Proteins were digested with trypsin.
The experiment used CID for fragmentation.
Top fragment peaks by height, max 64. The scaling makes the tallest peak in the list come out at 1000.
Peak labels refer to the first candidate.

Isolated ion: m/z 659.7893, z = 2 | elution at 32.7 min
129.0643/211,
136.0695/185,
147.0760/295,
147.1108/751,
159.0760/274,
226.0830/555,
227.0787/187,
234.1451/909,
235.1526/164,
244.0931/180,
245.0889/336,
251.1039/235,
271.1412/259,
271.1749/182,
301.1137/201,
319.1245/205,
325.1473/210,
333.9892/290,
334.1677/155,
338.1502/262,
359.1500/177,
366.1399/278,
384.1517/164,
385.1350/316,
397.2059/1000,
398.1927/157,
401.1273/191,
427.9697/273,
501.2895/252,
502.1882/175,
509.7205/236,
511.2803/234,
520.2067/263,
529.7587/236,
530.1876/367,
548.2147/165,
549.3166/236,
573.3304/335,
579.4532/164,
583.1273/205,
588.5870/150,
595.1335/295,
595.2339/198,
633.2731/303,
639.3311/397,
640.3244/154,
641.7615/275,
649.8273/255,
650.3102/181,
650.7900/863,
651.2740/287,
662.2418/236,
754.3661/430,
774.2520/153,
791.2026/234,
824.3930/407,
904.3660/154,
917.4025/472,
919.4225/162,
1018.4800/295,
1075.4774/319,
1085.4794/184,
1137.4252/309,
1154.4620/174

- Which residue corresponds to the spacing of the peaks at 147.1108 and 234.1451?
  Taking the difference yields 87.0343, in agreement with serine (S), residue mass 87.0320.

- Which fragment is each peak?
  y1 147.11
y2 234.15
y3 397.21
y5 639.33
y6 754.37
y8 1018.48
y9 1075.48
b2 244.09
b3 301.11
b2-H2O 226.08
b4-H2O 384.15
b4-NH3 385.14
b6-H2O 662.24
b8-H2O 904.37
b10-H2O 1154.46
p-H2O++ 650.79
p-NH3++ 651.27

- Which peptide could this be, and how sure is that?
  ENGTYDEIYSK, probability 0.99

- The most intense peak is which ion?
  m/z 397.2059 is identified as y3, representing the last 3 residues (YSK), charge 1+.

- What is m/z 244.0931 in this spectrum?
  The signal at m/z 244.0931 is annotated b2: the first 2 residues (EN), charge 1+.